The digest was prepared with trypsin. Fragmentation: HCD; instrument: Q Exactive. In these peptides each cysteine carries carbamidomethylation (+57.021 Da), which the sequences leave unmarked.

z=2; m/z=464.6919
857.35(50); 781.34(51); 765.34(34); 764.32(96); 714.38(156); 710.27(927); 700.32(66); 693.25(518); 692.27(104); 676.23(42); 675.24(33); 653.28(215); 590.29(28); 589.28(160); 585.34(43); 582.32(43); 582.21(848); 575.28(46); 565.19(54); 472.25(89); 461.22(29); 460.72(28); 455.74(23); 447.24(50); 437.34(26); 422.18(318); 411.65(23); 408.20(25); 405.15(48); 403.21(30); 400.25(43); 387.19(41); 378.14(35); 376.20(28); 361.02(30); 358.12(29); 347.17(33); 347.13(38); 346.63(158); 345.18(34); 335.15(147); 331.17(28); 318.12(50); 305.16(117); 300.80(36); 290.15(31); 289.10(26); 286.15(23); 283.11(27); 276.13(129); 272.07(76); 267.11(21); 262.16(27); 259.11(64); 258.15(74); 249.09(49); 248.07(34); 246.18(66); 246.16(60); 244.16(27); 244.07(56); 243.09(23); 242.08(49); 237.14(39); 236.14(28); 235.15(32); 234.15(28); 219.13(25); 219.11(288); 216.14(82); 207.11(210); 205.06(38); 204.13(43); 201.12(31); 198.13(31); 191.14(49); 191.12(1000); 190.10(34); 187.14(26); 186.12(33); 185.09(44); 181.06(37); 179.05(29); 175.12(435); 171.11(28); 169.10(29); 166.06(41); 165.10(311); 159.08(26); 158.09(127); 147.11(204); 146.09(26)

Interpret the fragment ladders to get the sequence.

The precursor is at m/z 464.6919, its charge is 2+, and its neutral mass is 927.369 Da.

In the y series, reading runs from the C-terminus and begins at water plus a proton (19.018):
y1 175.12: +156.10 = R
y2 335.15: +160.03 = C(+57.02)
y3 422.18: +87.03 = S
y4 582.21: +160.03 = C(+57.02)
y5 710.27: +128.06 = Q
y6 857.35: +147.08 = F
From the last y ion to the whole peptide (MH+): 71.03 = A

The b series goes from the N-terminus, and its starting value is a proton (1.007):
b2 219.11: +218.10 = a gap that may be A + F (this step gives no order)
b3 347.17: +128.06 = Q

Record: peptide AFQCSCR, matched; mass 927.369 Da, calculated.

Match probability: 0.99
Peak identities:
191.12 a2
710.27 y5
582.21 y4
693.25 y5-17
175.12 y1
422.18 y3
219.11 b2
346.63 y5-18^2
335.15 y2
158.09 y1-17
692.27 y5-18
565.19 y4-17
857.35 y6
318.12 y2-17
405.15 y3-17
347.13 y5-17^2
248.07 internal-CS
347.17 b3
289.10 internal-QC